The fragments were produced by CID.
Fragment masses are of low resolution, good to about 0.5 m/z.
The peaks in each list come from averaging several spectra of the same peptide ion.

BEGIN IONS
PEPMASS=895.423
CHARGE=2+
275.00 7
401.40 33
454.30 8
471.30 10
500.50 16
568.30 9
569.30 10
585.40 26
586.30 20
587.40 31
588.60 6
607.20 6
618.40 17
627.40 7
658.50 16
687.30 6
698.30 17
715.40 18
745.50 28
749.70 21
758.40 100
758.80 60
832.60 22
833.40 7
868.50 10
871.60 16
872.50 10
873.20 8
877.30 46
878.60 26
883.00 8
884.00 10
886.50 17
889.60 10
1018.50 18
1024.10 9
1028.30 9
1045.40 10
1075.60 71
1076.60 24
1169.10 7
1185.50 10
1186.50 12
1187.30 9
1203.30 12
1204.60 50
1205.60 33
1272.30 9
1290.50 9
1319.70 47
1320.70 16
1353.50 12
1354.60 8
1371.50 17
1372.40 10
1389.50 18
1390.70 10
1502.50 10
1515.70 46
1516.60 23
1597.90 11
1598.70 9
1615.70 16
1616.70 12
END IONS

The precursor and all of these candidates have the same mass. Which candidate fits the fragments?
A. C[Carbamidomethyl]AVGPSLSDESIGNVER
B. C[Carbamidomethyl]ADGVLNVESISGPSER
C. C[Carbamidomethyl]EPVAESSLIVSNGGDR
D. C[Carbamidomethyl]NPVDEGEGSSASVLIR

D, namely C[Carbamidomethyl]NPVDEGEGSSASVLIR.

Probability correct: 99%
Identified fragments: 275.00 b2, 401.40 y3, 454.30 b4-NH3, 471.30 b4, 500.50 y4, 568.30 b5-H2O, 569.30 b5-NH3, 587.40 y5, 588.60 y5 iso1, 658.50 y6, 687.30 a6, 698.30 b6-NH3, 715.40 b6, 745.50 y7, 758.40 y15^2+, 832.60 y8, 833.40 y8 iso1, 871.60 y9-H2O, 872.50 y9-H2O iso1, 873.20 a8, 886.50 p-H2O^2+, 889.60 y9, 1018.50 y10, 1028.30 b10-NH3, 1045.40 b10, 1075.60 y11, 1076.60 y11 iso1, 1185.50 b12-H2O, 1186.50 b12-NH3, 1187.30 b12-NH3 iso1, 1203.30 b12, 1204.60 y12, 1205.60 y12 iso1, 1290.50 b13, 1319.70 y13, 1320.70 y13 iso1, 1371.50 b14-H2O, 1372.40 b14-H2O iso1, 1389.50 b14, 1390.70 b14 iso1, 1502.50 b15, 1515.70 y15, 1516.60 y15 iso1, 1615.70 b16, 1616.70 b16 iso1